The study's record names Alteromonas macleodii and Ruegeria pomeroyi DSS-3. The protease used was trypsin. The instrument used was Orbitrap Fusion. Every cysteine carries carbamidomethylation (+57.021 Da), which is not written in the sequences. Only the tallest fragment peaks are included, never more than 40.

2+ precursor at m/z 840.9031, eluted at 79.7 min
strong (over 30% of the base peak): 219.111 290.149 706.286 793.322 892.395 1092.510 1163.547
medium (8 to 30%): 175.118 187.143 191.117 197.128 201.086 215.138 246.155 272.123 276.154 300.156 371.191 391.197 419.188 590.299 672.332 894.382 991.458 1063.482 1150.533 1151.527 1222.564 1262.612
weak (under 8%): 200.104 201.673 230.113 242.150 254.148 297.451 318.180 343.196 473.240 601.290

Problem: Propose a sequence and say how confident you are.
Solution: FAAEVATVVSGGCGEAR
Estimated probability: 0.99

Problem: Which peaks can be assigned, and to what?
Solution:
175.118 y1
191.117 a2
201.086 int AE
219.111 b2
246.155 y2
272.123 int AAE
290.149 b3
300.156 int AEV
343.196 int VVSG
371.191 int AAEV
391.197 a4
419.188 b4
672.332 b7-H2O
706.286 y7
793.322 y8
892.395 y9
991.458 y10
1092.510 y11
1163.547 y12
1262.612 y13

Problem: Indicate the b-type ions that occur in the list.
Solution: b2, b3 and b4.

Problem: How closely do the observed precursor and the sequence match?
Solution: The calculated m/z is 840.9041, so the error is -1.2 ppm.

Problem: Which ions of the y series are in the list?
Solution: y1, y2, y7, y8, y9, y10, y11, y12 and y13.